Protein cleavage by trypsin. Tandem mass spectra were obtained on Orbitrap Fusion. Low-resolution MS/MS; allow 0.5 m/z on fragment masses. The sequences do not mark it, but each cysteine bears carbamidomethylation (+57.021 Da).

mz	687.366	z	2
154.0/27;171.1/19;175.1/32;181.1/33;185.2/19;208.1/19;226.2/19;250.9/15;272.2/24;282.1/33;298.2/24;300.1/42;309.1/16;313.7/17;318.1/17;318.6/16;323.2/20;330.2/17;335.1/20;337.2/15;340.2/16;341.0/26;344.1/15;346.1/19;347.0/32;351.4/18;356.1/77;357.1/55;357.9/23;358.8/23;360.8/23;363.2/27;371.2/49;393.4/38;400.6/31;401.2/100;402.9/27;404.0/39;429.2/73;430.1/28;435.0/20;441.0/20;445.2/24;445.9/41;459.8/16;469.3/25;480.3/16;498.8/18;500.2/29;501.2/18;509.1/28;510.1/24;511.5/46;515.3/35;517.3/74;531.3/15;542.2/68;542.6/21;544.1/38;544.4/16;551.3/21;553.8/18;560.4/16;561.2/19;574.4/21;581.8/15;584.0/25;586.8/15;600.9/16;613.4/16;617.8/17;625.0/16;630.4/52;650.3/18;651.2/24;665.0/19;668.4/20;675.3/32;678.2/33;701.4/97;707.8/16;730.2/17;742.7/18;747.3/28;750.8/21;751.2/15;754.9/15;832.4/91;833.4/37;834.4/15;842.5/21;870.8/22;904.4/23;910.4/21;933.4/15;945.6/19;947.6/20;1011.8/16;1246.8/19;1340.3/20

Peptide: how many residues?
Residues: 13.

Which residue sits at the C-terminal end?
Arginine, i.e. R.

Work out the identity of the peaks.
175.1	y1
517.3	y5
630.4	y6
701.4	y7
832.4	y8
945.6	y9
282.1	b3
429.2	b4
542.2	b5
500.2	y5-NH3
401.2	a4
678.2	p-H2O++
430.1	b4 isotope
833.4	y8 isotope

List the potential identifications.
[Gln->pyro-Glu]-QGLFLMALGLGDR
P(correct): 0.99